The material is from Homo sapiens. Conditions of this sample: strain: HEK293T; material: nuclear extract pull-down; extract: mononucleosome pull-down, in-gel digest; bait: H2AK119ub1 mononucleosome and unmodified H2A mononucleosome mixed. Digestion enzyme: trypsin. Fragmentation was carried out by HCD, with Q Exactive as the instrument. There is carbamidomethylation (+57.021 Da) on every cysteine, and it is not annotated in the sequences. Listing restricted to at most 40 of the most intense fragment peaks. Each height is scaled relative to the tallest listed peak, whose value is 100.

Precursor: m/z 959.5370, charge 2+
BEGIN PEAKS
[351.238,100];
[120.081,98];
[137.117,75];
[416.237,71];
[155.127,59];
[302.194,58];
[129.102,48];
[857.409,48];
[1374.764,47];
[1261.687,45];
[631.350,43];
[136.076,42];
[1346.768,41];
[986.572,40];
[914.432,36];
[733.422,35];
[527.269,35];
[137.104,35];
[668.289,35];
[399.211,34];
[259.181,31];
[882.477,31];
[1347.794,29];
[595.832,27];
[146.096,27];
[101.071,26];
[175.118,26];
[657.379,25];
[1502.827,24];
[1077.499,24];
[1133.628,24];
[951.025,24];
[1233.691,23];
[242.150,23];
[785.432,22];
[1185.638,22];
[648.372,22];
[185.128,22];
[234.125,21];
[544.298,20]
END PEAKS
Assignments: 155.127 is y1; 302.194 is y2; 416.237 is y3; 544.298 is y4; 657.379 is y5; 785.432 is y7; 1185.638 is y11; 185.128 is b2; 351.238 is b3; 733.422 is b7; 986.572 is b10; 1133.628 is b11; 595.832 is b12^2; 1261.687 is b13; 631.350 is b13^2; 1374.764 is b14; 1502.827 is b15; 882.477 is b17^2; 137.117 is y1-H2O; 399.211 is y3-NH3; 527.269 is y4-NH3; 1233.691 is a13; 951.025 is p-NH3^2; 242.150 is internal-LQ; 101.071 is imm(Q); 120.081 is imm(F)
Match: ALR(+10)PPTSPGVFGALQNFK(+8)
Match probability: 0.99
Modifications: a heavy SILAC label on R3 and a heavy SILAC label on K18 | Chemical formula: C76[13C]12H138N18[15N]6O23 | Calculated mass: 1917.0591 Da | Matched intensity: 69% | Backbone bonds with an ion: 11 of 17 | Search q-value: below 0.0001 | Protein: Lysine-specific demethylase PHF2 (PHF2, O75151) | Location: 649-666 | Order not fixed by the main ion series: A1-L2, P4-S7, P8-V10